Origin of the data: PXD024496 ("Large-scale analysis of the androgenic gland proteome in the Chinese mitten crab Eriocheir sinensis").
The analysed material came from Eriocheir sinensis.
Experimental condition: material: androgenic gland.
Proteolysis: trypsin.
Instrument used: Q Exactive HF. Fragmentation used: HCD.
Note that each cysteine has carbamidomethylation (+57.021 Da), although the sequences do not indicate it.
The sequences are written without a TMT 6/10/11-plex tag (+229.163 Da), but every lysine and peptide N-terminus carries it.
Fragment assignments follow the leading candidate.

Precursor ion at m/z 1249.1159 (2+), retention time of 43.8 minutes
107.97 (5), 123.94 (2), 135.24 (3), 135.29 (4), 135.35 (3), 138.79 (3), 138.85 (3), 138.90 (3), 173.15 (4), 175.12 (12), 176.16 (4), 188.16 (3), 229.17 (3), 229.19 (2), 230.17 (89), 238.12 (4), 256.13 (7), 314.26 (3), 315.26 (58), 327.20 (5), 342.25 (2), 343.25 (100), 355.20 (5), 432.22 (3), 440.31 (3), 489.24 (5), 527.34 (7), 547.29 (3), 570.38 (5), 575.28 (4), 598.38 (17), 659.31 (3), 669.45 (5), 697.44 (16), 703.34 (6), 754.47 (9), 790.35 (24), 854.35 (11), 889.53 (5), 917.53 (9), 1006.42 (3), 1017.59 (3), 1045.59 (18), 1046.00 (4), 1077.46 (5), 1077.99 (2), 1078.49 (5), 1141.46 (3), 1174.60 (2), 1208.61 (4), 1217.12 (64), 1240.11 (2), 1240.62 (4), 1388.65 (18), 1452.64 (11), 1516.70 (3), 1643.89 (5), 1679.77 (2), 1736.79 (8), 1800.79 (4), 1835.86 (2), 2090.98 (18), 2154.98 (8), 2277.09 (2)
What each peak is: [(175.12, "y1"), (230.17, "whole tag"), (238.12, "internal PSA-H2O"), (256.13, "internal PSA"), (315.26, "a1"), (343.25, "b1"), (355.20, "internal PSAV"), (432.22, "y3"), (440.31, "b2"), (527.34, "b3"), (570.38, "a4"), (575.28, "internal PSAVGY"), (598.38, "b4"), (659.31, "y6-CH4SO"), (669.45, "a5"), (697.44, "b5"), (754.47, "b6"), (790.35, "y7-CH4SO"), (854.35, "y7"), (889.53, "a7"), (917.53, "b7"), (1006.42, "y9-CH4SO"), (1017.59, "a8"), (1045.59, "b8"), (1046.00, "y20-CH4SO^2+"), (1077.46, "y10-CH4SO"), (1077.99, "y20^2+"), (1078.49, "y20^2+ M+1"), (1141.46, "y10"), (1217.12, "precursor-CH4SO^2+"), (1240.11, "precursor-H2O^2+"), (1240.62, "precursor-H2O^2+ M+1"), (1388.65, "y13-CH4SO"), (1452.64, "y13"), (1516.70, "y14-CH4SO"), (1643.89, "b14"), (1679.77, "y15-CH4SO"), (1736.79, "y16-CH4SO"), (1800.79, "y16"), (1835.86, "y17-CH4SO"), (2090.98, "y20-CH4SO"), (2154.98, "y20")]
Peptide call: IPSAVGYQPTLATDMGSM(ox)QER 0.55 / IPSAVGYQPTLATDM(ox)GSMQER 0.45
Localization is not certain.